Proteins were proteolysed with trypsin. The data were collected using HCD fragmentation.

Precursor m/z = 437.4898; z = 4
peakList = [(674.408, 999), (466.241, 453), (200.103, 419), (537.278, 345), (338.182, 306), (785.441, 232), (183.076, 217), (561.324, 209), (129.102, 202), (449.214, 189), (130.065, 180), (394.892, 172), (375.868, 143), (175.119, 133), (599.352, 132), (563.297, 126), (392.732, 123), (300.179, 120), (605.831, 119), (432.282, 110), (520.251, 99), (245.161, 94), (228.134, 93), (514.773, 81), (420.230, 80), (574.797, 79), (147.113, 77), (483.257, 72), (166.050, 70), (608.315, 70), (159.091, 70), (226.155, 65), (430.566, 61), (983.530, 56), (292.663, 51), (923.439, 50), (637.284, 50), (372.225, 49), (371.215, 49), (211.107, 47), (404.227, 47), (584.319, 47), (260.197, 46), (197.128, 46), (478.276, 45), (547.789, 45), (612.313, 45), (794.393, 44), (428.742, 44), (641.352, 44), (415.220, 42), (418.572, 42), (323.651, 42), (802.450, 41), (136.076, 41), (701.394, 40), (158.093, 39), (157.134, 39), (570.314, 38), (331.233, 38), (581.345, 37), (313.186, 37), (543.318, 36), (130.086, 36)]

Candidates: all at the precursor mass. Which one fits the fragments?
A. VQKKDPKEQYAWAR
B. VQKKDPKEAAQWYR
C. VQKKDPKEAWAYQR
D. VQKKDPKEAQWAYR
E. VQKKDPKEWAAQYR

VQKKDPKEWAAQYR, choice E.

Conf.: confident
Ions assigned:
y3	466.241
y4	537.278
y2	338.182
y3-NH3	449.214
y1	175.119
b5	599.352
b5 2+	300.179
b10 2+	605.831
y4-NH3	520.251
b2	228.134
y9 2+	574.797
y5	608.315
imm(W)	159.091
y7	923.439
internal KKD	372.225
b2-NH3	211.107
b10 3+	404.227
internal PKEWA	612.313
y6	794.393
b11 2+	641.352
imm(Y)	136.076
y1-NH3	158.093
b9 2+	570.314
b5-H2O	581.345